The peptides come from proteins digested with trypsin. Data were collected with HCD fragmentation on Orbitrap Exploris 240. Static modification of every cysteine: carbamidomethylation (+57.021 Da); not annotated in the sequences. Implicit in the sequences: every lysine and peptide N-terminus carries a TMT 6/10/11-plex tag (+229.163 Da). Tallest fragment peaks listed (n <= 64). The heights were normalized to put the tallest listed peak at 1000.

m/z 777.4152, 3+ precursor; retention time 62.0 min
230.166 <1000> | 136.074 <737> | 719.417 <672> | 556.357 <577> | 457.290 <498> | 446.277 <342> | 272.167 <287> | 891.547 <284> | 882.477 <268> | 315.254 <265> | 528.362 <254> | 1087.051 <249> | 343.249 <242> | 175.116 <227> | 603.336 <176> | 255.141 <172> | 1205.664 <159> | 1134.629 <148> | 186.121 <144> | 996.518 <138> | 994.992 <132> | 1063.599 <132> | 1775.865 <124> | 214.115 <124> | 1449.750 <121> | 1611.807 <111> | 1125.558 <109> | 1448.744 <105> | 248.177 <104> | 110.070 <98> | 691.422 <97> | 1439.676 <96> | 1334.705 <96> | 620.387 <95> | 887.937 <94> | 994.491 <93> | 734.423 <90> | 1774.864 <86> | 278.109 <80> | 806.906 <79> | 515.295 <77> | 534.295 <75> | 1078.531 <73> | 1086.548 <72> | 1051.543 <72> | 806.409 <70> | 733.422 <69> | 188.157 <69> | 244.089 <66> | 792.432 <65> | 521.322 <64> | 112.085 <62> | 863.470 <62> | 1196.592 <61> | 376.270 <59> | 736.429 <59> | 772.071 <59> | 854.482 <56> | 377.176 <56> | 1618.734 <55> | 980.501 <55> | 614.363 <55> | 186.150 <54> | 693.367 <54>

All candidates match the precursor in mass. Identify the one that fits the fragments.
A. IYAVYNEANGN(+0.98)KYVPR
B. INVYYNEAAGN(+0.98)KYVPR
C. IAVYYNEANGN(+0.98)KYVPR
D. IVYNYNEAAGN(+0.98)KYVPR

Selected: B, INVYYNEAAGN(+0.98)KYVPR.

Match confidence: 0.99
Fragment matches: 175.116 -> y1, 272.167 -> y2, 186.121 -> y3++, 534.295 -> y4, 891.547 -> y5, 446.277 -> y5++, 1063.599 -> y7, 1134.629 -> y8, 1205.664 -> y9, 603.336 -> y9++, 1334.705 -> y10, 1448.744 -> y11, 1611.807 -> y12, 806.409 -> y12++, 1774.864 -> y13, 887.937 -> y13++, 994.491 -> y15++, 343.249 -> b1, 457.290 -> b2, 556.357 -> b3, 719.417 -> b4, 882.477 -> b5, 996.518 -> b6, 1125.558 -> b7, 1196.592 -> b8, 1439.676 -> b11, 980.501 -> b13++, 255.141 -> y2-NH3, 315.254 -> a1, 528.362 -> a3, 691.422 -> a4, 854.482 -> a5, 214.115 -> internal NV, 244.089 -> internal NE, 278.109 -> internal YN, 377.176 -> internal NVY, 521.322 -> internal KY, 620.387 -> internal KYV, 693.367 -> internal GN(+0.98)KY, 112.085 -> imm. R-NH3, 136.074 -> imm. Y, 230.166 -> intact tag, 806.906 -> y12++ iso1, 994.992 -> y15++ iso1, 1449.750 -> y11 iso1, 1775.865 -> y13 iso1